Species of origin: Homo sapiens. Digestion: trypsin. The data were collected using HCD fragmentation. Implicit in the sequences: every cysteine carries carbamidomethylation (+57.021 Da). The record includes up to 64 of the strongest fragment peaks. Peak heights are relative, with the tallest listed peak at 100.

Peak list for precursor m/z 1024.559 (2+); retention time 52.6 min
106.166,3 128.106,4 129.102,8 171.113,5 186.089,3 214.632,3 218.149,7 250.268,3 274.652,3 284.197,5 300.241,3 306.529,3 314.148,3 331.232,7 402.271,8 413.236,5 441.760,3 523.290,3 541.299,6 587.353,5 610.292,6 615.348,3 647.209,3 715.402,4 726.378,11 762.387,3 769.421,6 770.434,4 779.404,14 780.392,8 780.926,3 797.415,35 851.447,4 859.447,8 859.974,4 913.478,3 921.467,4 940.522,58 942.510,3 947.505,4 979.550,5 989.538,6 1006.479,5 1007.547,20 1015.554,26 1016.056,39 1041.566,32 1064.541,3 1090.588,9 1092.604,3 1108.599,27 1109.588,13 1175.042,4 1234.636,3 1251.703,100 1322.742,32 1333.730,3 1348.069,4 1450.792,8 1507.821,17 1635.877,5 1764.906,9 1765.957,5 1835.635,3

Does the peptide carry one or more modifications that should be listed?
Yes. Modification(s): acetylation on the N-terminus.

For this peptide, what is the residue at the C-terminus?
The residue is lysine (K).

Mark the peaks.
218.149 y2 +AK
331.232 y3 +L
402.271 y4 +A
587.353 y6 +GQ
715.402 y7 +Q
940.522 y9 +PQ
1041.566 y10 +T
1251.703 y12 +PI
1322.742 y13 +A
1450.792 y14 +Q
1507.821 y15 +G
1635.877 y16 +Q
1764.906 y17 +E
284.197 b2 +[Acetyl]-LK
413.236 b3 +E
541.299 b4 +Q
726.378 b6 +GQ
797.415 b7 +A
1007.547 b9 +PI
1108.599 b10 +T
859.447 b16 2+
129.102 y1-H2O
523.290 b4-H2O
779.404 b7-H2O
780.392 b7-NH3
989.538 b9-H2O
1090.588 b10-H2O
942.510 b18-H2O 2+
128.106 a1
769.421 a7
979.550 a9
1015.554 precursor-H2O 2+
1016.056 precursor-NH3 2+
186.089 internal-QG
314.148 internal-QGQ
610.292 internal-PQQGQA

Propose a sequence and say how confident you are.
{"[Acetyl]-LKEQGQAPITPQQGQALAK": 0.99}

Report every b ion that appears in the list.
b2, b3, b4, b6, b7, b9, b10 and b16.

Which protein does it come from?
Rho-related GTP-binding protein RhoG (RHOG, P84095), residues 129 to 147.

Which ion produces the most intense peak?
The signal at m/z 1251.703 is annotated y12: the last 12 residues (PITPQQGQALAK), charge 1+.

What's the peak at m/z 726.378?
Ion: b6. m/z: 726.378. Corresponds to the first 6 residues (LKEQGQ), charge 1+.